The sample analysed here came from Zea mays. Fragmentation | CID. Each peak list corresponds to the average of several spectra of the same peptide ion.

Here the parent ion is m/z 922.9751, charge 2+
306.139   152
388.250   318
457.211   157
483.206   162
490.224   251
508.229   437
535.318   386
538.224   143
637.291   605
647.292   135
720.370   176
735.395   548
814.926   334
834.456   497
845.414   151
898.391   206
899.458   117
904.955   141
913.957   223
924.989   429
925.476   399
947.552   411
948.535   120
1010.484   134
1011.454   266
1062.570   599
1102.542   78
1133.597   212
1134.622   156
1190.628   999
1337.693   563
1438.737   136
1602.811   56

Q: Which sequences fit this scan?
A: GVSYTFGADIVAEFLQK
Confidence: confident, 99%

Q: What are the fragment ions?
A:
306.14	internal TFG
388.25	y_3
490.22	b_5-H2O
508.23	b_5
535.32	y_4
637.29	b_6-H2O
735.40	y_6
834.46	y_7
898.39	b_9
913.96	prec-H2O++
947.55	y_8
1011.45	b_10
1062.57	y_9
1133.60	y_10
1190.63	y_11
1337.69	y_12
1438.74	y_13

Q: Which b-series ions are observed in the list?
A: b5, b9 and b10.

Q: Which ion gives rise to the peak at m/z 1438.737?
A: The peak at m/z 1438.737 is assigned to y_13, which represents the last 13 residues (TFGADIVAEFLQK), charge 1+.

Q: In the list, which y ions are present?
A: y3, y4, y6, y7, y8, y9, y10, y11, y12 and y13.

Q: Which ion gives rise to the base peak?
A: mz=1190.628; ion=y_11; description=the last 11 residues (GADIVAEFLQK), charge 1+